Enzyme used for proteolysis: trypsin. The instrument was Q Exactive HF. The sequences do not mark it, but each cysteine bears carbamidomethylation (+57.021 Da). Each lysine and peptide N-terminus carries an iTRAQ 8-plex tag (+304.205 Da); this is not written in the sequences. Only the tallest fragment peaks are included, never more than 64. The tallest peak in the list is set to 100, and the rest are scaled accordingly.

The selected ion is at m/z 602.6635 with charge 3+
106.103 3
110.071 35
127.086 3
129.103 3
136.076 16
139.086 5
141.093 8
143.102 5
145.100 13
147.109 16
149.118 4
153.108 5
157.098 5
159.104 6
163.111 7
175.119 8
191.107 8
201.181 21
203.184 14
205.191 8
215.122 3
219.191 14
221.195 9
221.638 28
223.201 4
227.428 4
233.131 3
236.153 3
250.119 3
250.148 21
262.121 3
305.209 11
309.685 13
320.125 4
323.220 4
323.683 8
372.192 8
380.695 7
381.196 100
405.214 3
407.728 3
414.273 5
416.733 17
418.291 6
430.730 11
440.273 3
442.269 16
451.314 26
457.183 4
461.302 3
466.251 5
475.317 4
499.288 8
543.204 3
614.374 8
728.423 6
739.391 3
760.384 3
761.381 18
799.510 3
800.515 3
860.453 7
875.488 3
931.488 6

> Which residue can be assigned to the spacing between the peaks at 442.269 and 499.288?
A difference of 57.019 is observed; it matches glycine (G), residue mass 57.021.

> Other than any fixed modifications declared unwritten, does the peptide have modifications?
Modifications to report: none.

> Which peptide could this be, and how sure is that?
{"HGFDVAFNYK": 0.99}

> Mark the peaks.
451.314  y1
614.374  y2
728.423  y3
875.488  y4
442.269  b1
221.638  b1^2+
499.288  b2
250.148  b2^2+
323.683  b3^2+
761.381  b4
381.196  b4^2+
860.453  b5
430.730  b5^2+
931.488  b6
466.251  b6^2+
372.192  b4-H2O^2+
414.273  a1
110.071  imm(H)
136.076  imm(Y)
305.209  intact tag

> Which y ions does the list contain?
y1, y2, y3 and y4.

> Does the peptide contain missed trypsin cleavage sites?
The peptide contains none.